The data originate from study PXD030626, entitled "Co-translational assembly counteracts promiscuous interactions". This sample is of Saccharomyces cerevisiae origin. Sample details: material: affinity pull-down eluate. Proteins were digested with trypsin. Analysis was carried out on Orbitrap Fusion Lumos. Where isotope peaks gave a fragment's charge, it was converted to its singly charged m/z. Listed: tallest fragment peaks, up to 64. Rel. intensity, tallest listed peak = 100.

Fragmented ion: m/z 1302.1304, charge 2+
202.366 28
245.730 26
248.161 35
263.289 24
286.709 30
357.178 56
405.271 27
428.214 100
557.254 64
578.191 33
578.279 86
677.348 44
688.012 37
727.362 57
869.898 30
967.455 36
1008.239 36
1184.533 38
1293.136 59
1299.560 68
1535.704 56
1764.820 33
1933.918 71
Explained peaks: y2 at 248.161, b3 at 357.178, b4 at 428.214, b5 at 557.254, y5 at 578.279, y6 at 677.348, b7 at 727.362, y18++ at 967.455, y11 at 1184.533, precursor-H2O++ at 1293.136, y12 at 1299.560, y14 at 1535.704, y18 at 1933.918
Candidate: (ac)-SVQAEIGILDHVDGSSEFVSQDTK (prob. 90%)
Modifications: acetylation on the N-terminus
Monoisotopic mass: 2602.2399 Da
Precursor error: +2.5 ppm
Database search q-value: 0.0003
Protein: Exosome complex component RRP46 (RRP46, P53256)
Residues: 2-25
Neutral mass: 2602.246 Da